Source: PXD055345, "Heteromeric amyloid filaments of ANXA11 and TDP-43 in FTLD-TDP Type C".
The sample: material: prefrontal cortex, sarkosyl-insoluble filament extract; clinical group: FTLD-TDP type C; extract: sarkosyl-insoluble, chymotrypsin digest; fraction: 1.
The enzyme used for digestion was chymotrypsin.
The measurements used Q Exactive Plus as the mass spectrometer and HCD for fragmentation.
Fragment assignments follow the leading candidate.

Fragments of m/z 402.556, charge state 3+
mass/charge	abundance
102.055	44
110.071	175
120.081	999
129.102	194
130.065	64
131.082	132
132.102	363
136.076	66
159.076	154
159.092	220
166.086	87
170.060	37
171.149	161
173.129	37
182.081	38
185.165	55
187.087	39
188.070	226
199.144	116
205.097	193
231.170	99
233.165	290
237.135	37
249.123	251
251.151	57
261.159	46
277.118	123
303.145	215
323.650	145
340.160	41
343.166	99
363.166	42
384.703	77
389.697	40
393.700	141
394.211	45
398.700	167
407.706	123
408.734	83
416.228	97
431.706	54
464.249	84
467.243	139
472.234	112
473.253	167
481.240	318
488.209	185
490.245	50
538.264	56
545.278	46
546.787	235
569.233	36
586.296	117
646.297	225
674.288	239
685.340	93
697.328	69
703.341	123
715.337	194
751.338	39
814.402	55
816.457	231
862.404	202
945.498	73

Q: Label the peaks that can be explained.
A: 132.102 y1 +L | 231.170 y2 +V | 816.457 y7 | 408.734 y7++ | 945.498 y8 +E | 473.253 y8++ | 546.787 y9++ +F | 261.159 b2 +LF | 464.249 y8-H2O++ | 233.165 a2 | 102.055 imm. E | 120.081 imm. F

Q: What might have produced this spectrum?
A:
1) LFEGDREKVL [99%]

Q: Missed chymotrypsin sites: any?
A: No cut occurred after L1 and F2, so the count is 2.

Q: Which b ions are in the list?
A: b2.

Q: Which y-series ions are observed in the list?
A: y1, y2, y7, y8 and y9.

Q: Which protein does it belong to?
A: Alkyldihydroxyacetonephosphate synthase, peroxisomal (AGPS, O00116), residues 469 to 478.